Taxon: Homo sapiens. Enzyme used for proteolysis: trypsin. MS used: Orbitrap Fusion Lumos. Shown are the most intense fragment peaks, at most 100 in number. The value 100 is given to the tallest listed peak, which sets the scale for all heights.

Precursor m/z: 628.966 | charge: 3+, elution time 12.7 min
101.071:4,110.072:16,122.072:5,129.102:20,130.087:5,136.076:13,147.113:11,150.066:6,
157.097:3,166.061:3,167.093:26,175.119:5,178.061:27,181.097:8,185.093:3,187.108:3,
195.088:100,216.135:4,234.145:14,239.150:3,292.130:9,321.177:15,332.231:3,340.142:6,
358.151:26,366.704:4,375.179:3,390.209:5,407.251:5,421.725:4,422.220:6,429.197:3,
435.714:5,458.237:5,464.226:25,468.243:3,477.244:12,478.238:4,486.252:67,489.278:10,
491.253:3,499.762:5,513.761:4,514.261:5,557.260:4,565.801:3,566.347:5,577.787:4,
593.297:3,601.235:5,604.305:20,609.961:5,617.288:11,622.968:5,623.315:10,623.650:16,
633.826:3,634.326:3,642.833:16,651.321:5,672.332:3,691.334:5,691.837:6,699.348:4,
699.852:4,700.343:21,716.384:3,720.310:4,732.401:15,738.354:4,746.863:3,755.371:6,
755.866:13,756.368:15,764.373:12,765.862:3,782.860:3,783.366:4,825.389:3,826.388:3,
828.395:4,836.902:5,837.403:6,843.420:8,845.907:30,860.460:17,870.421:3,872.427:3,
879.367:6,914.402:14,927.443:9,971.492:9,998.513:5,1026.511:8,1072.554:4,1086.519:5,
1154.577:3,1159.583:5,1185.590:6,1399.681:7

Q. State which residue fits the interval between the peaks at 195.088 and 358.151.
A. Gap 163.063: tyrosine (Y), residue mass 163.063.

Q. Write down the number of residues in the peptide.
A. Residue count: 16.

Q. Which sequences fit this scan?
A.
1. GHYQN(+0.98)VVDVREEHSSK	95%
2. GHYQ(+0.98)NVVDVREEHSSK	5%
Localization is not certain.

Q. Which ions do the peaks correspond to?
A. 195.088 is b2, 486.252 is y8²⁺, 845.907 is y14²⁺, 167.093 is a2, 358.151 is b3, 700.343 is y12²⁺, 129.102 is y1-H2O, 642.833 is y11²⁺, 110.072 is imm H, 321.177 is y3, 756.368 is y13-NH3²⁺ 13C, 234.145 is y2, 914.402 is b8, 755.866 is y13-NH3²⁺, 136.076 is imm Y, 477.244 is y8-H2O²⁺, 764.373 is y13²⁺, 147.113 is y1, 292.130 is YQ internal, 971.492 is y8, 1399.681 is y12, 837.403 is y14-H2O²⁺ 13C, 755.371 is y13-H2O²⁺, 340.142 is b3-H2O, 691.837 is y12-NH3²⁺, 1185.590 is y10, 130.087 is y1-NH3, 691.334 is y12-H2O²⁺, 458.237 is y4, 514.261 is VREE internal, 601.235 is b5, 622.968 is prec-H2O³⁺, 609.961 is y15³⁺, 836.902 is y14-H2O²⁺, 1086.519 is y9, 216.135 is y2-H2O, 101.071 is imm Q, 783.366 is b13²⁺ 13C, 593.297 is y10²⁺, 782.860 is b13²⁺, 634.326 is y11-H2O²⁺ 13C, 872.427 is y7, 633.826 is y11-H2O²⁺, 429.197 is N(+0.98)VVD internal